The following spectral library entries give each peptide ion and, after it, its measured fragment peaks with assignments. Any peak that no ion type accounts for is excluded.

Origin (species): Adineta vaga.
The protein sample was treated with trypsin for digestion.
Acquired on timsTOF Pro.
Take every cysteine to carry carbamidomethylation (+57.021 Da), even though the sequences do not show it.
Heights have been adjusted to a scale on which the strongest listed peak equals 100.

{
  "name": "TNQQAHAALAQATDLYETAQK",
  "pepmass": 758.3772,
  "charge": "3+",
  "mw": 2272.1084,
  "mz_values": [739.363,1134.568,1068.523,935.473,1205.606,852.447,967.476,1139.556,822.387,576.302,1421.685,1267.621,1006.506,1106.576,594.795,653.834,447.258,751.345,1288.643,989.478,494.755,988.502,702.835,2040.019],
  "intensity_values": [100,94,86,68,66,63,56,55,47,42,31,23,23,18,16,16,14,13,12,10,9,8,8,7],
  "assignment": ["y(6)","b(11)","y(9)","b(9)","b(12)","y(7)","y(8)","y(10)","b(8)","y(5)","b(14)","y(11)","b(10)","a(11)","b(12)-NH3^2","b(13)^2","y(4)","b(7)","b(13)-H2O","b(10)-NH3","b(10)-H2O^2","b(10)-H2O","b(14)-NH3^2","y(19)-H2O"]
}
How sure: 0.99

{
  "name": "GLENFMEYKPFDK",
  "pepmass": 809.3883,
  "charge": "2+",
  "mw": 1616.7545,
  "mz_values": [1617.763,506.262,1318.614,1057.501,1447.658,797.420,926.464,634.356,1204.572,1429.647,300.154,821.345,984.416,414.201,1301.575,262.138,616.351,409.207,488.250,908.455,967.395,692.311,408.157,617.324],
  "intensity_values": [100,41,23,21,18,17,15,13,8,7,5,4,4,4,3,3,3,2,2,2,2,2,2,2],
  "assignment": ["precursor","y(4)","y(10)","y(8)","y(11)","y(6)","y(7)","y(5)","y(9)","y(11)-H2O","b(3)","b(7)","b(8)","b(4)","y(10)-NH3","y(2)","y(5)-H2O","y(3)","y(4)-H2O","y(7)-H2O","b(8)-NH3","b(6)","internal-FME","y(5)-NH3"]
}
How sure: 0.99

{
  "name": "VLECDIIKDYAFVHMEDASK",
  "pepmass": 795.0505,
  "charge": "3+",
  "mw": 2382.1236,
  "mz_values": [2383.134,2170.978,2284.061,2041.934,817.351,1881.901,680.288,1653.791,2153.959,2078.954,1540.694,916.417,1766.879,941.450,234.145,532.241,2237.032,1412.622,649.298,518.188,305.181,852.432,1063.489,617.265,405.110,799.344,2023.903],
  "intensity_values": [100,34,15,13,10,6,6,5,5,4,4,4,3,3,3,2,2,2,2,2,2,2,2,1,1,1,1],
  "assignment": ["precursor","y(18)","y(19)","y(17)","y(7)","y(16)","y(6)","y(14)","y(18)-NH3","b(17)","y(13)","y(8)","y(15)","y(16)^2","y(2)","y(9)^2","b(19)","y(12)","y(11)^2","internal-LECD","y(3)","b(14)^2","y(9)","b(5)","internal-ECD","y(7)-H2O","y(17)-H2O"]
}
How sure: 0.99

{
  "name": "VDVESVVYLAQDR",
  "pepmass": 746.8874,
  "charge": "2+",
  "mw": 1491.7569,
  "mz_values": [864.457,765.388,1050.553,602.327,489.241,629.322,1179.601,611.305,530.250,963.526,512.234,728.382,443.215,431.176,502.253,601.321,415.218,215.100,710.380,383.194],
  "intensity_values": [100,94,50,39,28,23,22,22,20,19,18,14,13,9,8,7,6,6,6,5],
  "assignment": ["y(7)","y(6)","y(9)","y(5)","y(4)","b(6)","y(10)","b(6)-H2O","b(5)","y(8)","b(5)-H2O","b(7)","b(4)","internal-DVES","a(5)","a(6)","a(4)","b(2)","b(7)-H2O","y(6)^2"]
}
How sure: 0.99

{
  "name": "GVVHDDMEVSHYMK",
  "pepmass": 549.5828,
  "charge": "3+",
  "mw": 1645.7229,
  "mz_values": [764.374,665.305,1391.572,883.360,623.278,754.317,441.216,1206.524,578.276,467.185,499.162,1369.583,627.763,388.162,368.118,726.320,982.436,365.230,1069.461,393.221,1051.450,278.153,865.342],
  "intensity_values": [100,87,82,80,76,56,45,29,27,24,21,19,16,15,14,13,12,11,9,9,8,8,7],
  "assignment": ["y(6)","y(5)","y(11)","b(8)","b(6)","b(7)","y(3)","b(11)","y(4)","internal-VHDD","internal-HDDM","b(12)","y(10)^2","internal-SHY","internal-HDD","a(7)","b(9)","a(4)","b(10)","b(4)","b(10)-H2O","y(2)","b(8)-H2O"]
}
How sure: 0.99

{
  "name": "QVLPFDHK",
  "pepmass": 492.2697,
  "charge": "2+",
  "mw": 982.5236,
  "mz_values": [643.322,756.404,625.311,284.172,399.194,497.217,473.238,682.354,360.156,738.390,546.270,266.160,323.209,855.475,837.425,400.161,228.132,419.726,382.174],
  "intensity_values": [100,36,21,16,14,13,10,9,9,8,6,6,4,3,3,3,2,2,2],
  "assignment": ["y(5)","y(6)","y(5)-H2O","y(2)","y(3)","internal-PFDH","internal-LPFD","b(6)-H2O","internal-PFD","y(6)-H2O","y(4)","y(2)-H2O","b(3)-H2O","y(7)","b(7)","internal-FDH","b(2)","y(7)-NH3^2","y(3)-NH3"]
}
How sure: 0.99